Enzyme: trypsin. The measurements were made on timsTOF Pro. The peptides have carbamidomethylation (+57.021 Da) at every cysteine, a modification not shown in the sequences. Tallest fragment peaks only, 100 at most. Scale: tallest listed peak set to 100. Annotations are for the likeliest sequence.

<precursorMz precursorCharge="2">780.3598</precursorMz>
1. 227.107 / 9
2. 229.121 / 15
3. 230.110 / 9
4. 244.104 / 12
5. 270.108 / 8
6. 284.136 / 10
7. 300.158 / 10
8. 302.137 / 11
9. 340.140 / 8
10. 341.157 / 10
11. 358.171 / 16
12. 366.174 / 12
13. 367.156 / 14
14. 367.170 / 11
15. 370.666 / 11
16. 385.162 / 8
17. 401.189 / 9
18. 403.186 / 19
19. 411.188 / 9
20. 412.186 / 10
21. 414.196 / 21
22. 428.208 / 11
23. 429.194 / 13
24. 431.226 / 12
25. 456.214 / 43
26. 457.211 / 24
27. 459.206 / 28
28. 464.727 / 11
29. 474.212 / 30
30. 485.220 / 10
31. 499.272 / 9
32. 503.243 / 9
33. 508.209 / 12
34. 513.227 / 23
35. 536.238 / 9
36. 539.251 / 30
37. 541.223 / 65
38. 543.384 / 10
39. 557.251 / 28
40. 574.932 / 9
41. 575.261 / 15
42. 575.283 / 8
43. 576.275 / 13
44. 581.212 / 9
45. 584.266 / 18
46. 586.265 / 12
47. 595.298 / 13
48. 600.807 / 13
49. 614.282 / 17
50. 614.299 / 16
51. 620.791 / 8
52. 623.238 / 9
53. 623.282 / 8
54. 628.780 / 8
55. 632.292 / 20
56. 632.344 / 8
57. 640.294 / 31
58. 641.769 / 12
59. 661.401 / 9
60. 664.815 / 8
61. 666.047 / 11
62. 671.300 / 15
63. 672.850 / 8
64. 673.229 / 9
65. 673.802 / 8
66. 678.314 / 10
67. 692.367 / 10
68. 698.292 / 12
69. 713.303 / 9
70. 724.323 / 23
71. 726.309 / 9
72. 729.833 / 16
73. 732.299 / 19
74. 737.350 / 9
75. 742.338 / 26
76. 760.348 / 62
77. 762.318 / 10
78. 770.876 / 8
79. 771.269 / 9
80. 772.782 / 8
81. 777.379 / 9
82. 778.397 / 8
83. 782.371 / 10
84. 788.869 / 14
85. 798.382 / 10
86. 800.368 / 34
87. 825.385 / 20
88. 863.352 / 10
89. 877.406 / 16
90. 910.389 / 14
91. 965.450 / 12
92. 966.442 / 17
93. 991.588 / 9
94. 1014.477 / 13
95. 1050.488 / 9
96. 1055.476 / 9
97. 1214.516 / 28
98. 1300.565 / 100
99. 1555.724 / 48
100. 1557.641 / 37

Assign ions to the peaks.
| m/z | ion |
|---|---|
| 503.243 | y5 |
| 800.368 | y8 |
| 302.137 | b3 |
| 403.186 | b4 |
| 474.212 | b5 |
| 575.261 | b6 |
| 632.292 | b7 |
| 760.348 | b8 |
| 1300.565 | b13 |
| 782.371 | y8-H2O |
| 456.214 | b5-H2O |
| 557.251 | b6-H2O |
| 614.282 | b7-H2O |
| 742.338 | b8-H2O |
| 358.171 | int. ATGQ |
| 412.186 | int. PAEN |
| 414.196 | int. NEVA |
| 541.223 | int. PAENE |
| 640.294 | int. PAENEV |

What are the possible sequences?
TAETATGQPAENEVAA 0.99

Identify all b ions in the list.
b3, b4, b5, b6, b7, b8 and b13.

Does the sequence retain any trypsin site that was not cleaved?
No, none.

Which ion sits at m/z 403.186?
You are looking at b4 at m/z 403.186, which corresponds to the first 4 residues (TAET), charge 1+.

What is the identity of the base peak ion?
The ion at m/z 1300.565 is b13, corresponding to the first 13 residues (TAETATGQPAENE), charge 1+.